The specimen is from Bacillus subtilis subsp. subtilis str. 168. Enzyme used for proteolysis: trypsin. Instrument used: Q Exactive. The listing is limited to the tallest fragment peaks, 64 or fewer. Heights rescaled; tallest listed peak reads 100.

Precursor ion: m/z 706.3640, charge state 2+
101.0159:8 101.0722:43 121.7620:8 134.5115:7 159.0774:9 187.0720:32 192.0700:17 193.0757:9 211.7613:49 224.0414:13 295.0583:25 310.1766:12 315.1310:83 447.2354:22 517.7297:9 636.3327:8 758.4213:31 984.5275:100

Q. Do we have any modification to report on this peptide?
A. No, nothing to report.

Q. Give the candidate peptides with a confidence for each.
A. GEQLPEPTLHYK
Conf.: 99%

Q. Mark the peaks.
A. 310.18 is y2, 447.24 is y3, 758.42 is y6, 187.07 is b2, 315.13 is b3, 159.08 is a2, 101.07 is imm. Q

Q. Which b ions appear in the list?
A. b2 and b3.

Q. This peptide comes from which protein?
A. Surfactin synthase subunit 2 (srfAB, Q04747), residues 2243 to 2254.

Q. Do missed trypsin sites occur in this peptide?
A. No.